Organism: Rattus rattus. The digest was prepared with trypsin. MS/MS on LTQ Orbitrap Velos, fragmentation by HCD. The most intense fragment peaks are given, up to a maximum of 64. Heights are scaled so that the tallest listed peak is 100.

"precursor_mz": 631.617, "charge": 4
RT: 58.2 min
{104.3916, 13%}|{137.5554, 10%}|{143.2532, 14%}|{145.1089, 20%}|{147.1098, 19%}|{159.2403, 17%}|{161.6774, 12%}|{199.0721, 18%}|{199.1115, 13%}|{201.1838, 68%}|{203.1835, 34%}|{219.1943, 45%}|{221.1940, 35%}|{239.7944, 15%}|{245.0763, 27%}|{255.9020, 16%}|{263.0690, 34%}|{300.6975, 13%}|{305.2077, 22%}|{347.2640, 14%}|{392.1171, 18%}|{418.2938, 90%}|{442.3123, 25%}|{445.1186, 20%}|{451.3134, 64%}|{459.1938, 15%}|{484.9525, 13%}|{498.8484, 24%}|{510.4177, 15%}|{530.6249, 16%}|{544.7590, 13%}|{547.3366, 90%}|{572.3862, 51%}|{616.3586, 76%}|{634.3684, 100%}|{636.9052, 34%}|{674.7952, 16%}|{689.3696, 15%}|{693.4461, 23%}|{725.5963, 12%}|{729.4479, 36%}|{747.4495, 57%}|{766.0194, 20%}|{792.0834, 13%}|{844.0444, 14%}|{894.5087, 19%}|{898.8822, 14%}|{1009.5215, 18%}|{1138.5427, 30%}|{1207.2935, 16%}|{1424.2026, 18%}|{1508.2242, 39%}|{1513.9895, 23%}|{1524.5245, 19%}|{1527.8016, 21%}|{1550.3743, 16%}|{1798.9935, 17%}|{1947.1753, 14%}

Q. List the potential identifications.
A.
1) (itraq8)-IESLM(ox)DEIEFLK(itraq8)K(itraq8), probability 99%

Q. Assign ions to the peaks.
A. b3+ at 634.3684; b1+ at 418.2938; b2+ at 547.3366; b3-H2O+ at 616.3586; y1+ at 451.3134; b4+ at 747.4495; y4++ at 572.3862; b4-H2O+ at 729.4479; y5++ at 636.9052; int M(ox)D at 263.0690; b7+ at 1138.5427; int DE at 245.0763; y2++ at 442.3123; y3++ at 498.8484; y6++ at 693.4461; whole tag at 305.2077; b6+ at 1009.5215

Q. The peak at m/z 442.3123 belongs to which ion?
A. The signal at m/z 442.3123 corresponds to y2++, namely the last 2 residues (KK), charge 2+.

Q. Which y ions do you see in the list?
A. y1, y2, y3, y4, y5 and y6.

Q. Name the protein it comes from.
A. Peripherin (Prph, P21807, Rattus norvegicus), residues 215 to 227.

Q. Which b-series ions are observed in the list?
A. b1, b2, b3, b4, b6 and b7.